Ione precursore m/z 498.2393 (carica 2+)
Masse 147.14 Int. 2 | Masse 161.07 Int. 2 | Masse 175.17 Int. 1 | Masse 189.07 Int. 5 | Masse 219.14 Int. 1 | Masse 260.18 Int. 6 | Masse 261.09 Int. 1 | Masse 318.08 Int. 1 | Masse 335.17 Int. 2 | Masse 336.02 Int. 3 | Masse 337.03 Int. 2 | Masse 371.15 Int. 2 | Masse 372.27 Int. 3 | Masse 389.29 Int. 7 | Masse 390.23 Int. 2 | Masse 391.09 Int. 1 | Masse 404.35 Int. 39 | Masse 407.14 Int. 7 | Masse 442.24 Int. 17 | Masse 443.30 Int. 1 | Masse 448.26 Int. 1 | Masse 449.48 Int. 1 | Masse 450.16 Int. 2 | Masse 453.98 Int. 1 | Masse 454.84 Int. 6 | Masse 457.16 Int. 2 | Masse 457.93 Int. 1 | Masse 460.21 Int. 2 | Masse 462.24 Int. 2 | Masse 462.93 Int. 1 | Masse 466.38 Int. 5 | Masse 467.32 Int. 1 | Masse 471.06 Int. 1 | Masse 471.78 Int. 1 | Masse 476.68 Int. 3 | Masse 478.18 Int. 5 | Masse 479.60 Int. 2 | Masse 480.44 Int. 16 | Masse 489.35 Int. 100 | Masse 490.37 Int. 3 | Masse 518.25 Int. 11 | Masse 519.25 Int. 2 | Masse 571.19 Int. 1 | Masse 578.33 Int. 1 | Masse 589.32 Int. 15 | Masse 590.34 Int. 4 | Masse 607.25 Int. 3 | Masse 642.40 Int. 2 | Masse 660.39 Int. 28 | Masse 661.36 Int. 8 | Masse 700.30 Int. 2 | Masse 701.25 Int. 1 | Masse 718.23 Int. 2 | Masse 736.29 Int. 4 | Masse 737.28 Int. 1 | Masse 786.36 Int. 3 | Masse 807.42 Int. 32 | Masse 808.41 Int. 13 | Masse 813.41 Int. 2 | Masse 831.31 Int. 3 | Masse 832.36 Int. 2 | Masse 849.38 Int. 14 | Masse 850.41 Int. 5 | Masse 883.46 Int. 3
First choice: STM[+15.9949]AAEEIK, confident
Mods: oxidation on M3
Error: -0.1 ppm
Explained intensity: 78%
Cleavages seen: 8 of 8
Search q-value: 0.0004
From protein: PTS system galactitol-specific EIIB component (gatB, P0A436)
Residues: 16-24
Taxon: Escherichia coli
Residues the ladder does not order: none
Explained peaks: 161.07: a2, 189.07: b2, 260.18: y2, 336.02: b3, 372.27: y3-NH3, 389.29: y3, 390.23: y3 iso1, 404.35: y7²⁺, 407.14: b4, 450.16: a5, 454.84: y8²⁺, 478.18: b5, 489.35: parent-H2O²⁺, 518.25: y4, 519.25: y4 iso1, 589.32: y5, 590.34: y5 iso1, 607.25: b6, 660.39: y6, 661.36: y6 iso1, 718.23: b7-H2O, 736.29: b7, 737.28: b7 iso1, 807.42: y7, 808.41: y7 iso1, 831.31: b8-H2O, 832.36: b8-H2O iso1, 849.38: b8, 850.41: b8 iso1

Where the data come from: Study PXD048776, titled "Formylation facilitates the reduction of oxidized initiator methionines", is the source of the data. The sample is from Escherichia coli. Conditions of this sample: method: C18 nanoLC, Orbitrap Fusion Lumos, positive mode, DDA CID. Cleavage enzyme: trypsin. How were the ions fragmented? By CID. MS2 resolution: low (0.5 m/z tolerance).